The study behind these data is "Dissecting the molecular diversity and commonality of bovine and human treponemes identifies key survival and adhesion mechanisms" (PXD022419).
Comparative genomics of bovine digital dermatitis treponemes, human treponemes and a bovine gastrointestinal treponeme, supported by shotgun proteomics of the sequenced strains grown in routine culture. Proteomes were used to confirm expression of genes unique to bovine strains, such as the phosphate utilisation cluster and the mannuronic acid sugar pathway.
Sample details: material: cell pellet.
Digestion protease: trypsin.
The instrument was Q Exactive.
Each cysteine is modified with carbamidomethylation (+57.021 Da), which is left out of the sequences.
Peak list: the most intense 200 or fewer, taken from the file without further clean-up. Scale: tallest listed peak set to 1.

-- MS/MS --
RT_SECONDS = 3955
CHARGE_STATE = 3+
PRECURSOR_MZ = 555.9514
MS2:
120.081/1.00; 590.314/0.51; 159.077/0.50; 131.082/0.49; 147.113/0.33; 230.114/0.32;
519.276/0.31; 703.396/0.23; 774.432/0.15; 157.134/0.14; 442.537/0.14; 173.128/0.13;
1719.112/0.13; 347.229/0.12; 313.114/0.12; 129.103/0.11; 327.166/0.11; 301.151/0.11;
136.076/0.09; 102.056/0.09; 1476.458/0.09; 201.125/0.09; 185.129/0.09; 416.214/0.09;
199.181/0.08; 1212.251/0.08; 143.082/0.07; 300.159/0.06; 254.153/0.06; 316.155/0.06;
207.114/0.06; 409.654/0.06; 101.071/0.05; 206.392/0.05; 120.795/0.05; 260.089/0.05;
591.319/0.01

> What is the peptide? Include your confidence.
SAAALDSFEALAGDSIK
Confidence: 0.99

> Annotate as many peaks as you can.
147.113 y(1)
347.229 y(3)
519.276 y(5)
590.314 y(6)
703.396 y(7)
774.432 y(8)
159.077 b(2)
230.114 b(3)
301.151 b(4)
129.103 y(1)-H2O
131.082 a(2)
143.082 int(AA)
157.134 int(AL-CO)
173.128 int(SI-CO)
185.129 int(AL)
201.125 int(SI)
260.089 int(GDS)
102.056 Imm-E
120.081 Imm-F
591.319 y(6) 13C

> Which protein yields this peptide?
Molybdate ABC transporter, periplasmic molybdate-binding protein (HMPREF9195_00632, A0AA87TFT7, Treponema medium), residues 123 to 139.

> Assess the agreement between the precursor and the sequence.
m/z (calc) = 555.9492; error = +4.0 ppm.